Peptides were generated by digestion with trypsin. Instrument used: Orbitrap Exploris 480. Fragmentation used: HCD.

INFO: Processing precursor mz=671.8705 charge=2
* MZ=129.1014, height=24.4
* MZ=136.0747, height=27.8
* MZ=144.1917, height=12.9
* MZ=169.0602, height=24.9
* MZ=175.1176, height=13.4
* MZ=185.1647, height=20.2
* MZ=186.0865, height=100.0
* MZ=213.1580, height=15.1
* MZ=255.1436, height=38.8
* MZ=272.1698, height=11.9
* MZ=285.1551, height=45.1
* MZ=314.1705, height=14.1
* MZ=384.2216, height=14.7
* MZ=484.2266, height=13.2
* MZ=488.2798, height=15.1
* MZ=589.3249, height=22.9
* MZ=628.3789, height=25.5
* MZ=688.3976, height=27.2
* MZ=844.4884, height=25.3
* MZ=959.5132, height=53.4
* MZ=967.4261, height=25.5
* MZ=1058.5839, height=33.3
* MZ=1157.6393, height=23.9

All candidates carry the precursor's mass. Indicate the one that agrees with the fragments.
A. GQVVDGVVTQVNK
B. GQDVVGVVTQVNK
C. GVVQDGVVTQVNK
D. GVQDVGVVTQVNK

The answer is A, GQVVDGVVTQVNK.

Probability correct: 0.99
Annotation: y1-18 (129.1014), b2-17 (169.0602), b2 (186.0865), b3 (285.1551), internal-VVD (314.1705), b4 (384.2216), y4 (488.2798), y5 (589.3249), y6 (688.3976), y8 (844.4884), y9 (959.5132), y10 (1058.5839), y11 (1157.6393)